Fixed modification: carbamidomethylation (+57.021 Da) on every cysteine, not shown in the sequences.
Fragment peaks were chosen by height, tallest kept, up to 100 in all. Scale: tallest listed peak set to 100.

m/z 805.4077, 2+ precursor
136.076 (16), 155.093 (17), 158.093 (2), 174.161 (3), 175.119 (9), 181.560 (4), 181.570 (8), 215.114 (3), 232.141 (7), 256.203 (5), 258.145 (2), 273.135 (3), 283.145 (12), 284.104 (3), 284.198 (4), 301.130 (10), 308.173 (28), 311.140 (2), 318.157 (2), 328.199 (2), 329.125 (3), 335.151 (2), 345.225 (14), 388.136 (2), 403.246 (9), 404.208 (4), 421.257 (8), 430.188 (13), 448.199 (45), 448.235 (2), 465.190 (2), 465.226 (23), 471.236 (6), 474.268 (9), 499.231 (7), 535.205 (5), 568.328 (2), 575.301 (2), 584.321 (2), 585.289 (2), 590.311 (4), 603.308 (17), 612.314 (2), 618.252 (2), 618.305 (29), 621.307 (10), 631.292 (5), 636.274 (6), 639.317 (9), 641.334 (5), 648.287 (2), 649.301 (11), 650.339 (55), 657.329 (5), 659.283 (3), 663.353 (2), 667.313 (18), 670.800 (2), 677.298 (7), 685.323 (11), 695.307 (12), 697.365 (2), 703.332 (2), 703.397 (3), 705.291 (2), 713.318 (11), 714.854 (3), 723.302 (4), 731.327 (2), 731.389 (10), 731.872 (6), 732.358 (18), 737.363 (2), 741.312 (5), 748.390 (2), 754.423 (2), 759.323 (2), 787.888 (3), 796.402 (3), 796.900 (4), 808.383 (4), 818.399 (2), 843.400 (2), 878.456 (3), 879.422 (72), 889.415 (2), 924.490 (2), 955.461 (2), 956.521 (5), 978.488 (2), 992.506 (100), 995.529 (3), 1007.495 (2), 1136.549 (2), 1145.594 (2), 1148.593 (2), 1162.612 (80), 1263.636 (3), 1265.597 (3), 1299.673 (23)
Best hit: FYHK[Acetyl]IFEEEIGR, 99%
Modified residues: acetylation on K4
Intensity explained: 71%
Cleavages seen: 11 of 11
Protein match: Eukaryotic translation initiation factor 3 subunit I (TIF34, P40217)
Position in protein: 277-288
Taxon: Saccharomyces cerevisiae
Stretches of unproven order: none
Labelled peaks: immonium Y at 136.076, y1-NH3 at 158.093, y1 at 175.119, y2-NH3 at 215.114, y2 at 232.141, int K[Acetyl]I-CO at 256.203, int YH-CO at 273.135, a2 at 283.145, int K[Acetyl]I at 284.198, int YH at 301.130, int HK[Acetyl] at 308.173, b2 at 311.140, y3-NH3 at 328.199, y3 at 345.225, int EEE at 388.136, int HK[Acetyl]I at 421.257, b3-H2O at 430.188, b3 at 448.199, int YHK[Acetyl] at 471.236, y4 at 474.268, int FEEE at 535.205, int HK[Acetyl]IF at 568.328, int YHK[Acetyl]I at 584.321, a4 at 590.311, y5 at 603.308, b4 at 618.305, y10-H2O++ at 641.334, y10++ at 650.339, a5 at 703.397, b5 at 731.389, y11++ at 731.872, y6 at 732.358, p-H2O++ at 796.402, p-H2O++ 13C at 796.900, b6 at 878.456, y7 at 879.422, y8 at 992.506, b7 at 1007.495, b8 at 1136.549, y9-NH3 at 1145.594, y9 at 1162.612, b9 at 1265.597, y10 at 1299.673

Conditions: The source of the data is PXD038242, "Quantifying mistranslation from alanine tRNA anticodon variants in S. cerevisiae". Source organism: Saccharomyces cerevisiae. Conditions of this sample: material: cells; medium: medium lacking leucine and uracil. Proteolytic enzyme: trypsin. Mass spectrometer: Orbitrap Eclipse. Fragmentation method: HCD.